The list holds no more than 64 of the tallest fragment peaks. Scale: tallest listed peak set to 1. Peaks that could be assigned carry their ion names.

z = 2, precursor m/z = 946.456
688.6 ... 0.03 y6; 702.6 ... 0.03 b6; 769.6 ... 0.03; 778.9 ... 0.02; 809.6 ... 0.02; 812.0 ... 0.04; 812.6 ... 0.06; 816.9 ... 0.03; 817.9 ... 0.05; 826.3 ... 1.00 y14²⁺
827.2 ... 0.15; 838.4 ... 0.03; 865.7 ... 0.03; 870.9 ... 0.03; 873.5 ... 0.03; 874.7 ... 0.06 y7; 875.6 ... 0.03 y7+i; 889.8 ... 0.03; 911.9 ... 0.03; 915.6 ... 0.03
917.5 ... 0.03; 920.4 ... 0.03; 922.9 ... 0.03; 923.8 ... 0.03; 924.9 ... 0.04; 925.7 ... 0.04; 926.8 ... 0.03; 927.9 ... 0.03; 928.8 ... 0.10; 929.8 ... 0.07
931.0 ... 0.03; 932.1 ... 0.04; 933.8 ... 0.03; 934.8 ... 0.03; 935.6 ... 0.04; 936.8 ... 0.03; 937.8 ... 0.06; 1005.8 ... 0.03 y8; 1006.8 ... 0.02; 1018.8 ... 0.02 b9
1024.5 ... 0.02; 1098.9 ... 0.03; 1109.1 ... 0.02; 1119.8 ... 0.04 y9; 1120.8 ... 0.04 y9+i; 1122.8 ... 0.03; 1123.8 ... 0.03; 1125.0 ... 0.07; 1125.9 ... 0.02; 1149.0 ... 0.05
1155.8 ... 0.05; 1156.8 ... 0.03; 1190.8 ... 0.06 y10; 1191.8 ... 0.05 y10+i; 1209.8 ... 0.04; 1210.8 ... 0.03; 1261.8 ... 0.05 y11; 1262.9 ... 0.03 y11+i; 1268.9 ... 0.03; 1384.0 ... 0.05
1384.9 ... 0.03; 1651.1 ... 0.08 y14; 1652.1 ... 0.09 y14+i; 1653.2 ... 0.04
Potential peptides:
- LQPEYAANMWNEALNK - 0.99
Modified residues: none; Formula: C84H126N22O26S; Monoisotopic mass: 1890.8934 Da; Explained intensity: 46%; Cleavages seen: 7 of 15; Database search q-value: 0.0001

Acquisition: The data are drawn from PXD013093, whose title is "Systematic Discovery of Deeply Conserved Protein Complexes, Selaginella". Origin (species): Selaginella moellendorffii. Recorded for this sample: run type: fraction series; material: green tissue; extract: native protein extract, size exclusion chromatography; fraction: SEC fraction 20. Proteolysis was carried out with trypsin. Spectrometer: Orbitrap Fusion Lumos. Fragment masses are of low resolution, good to about 0.5 m/z.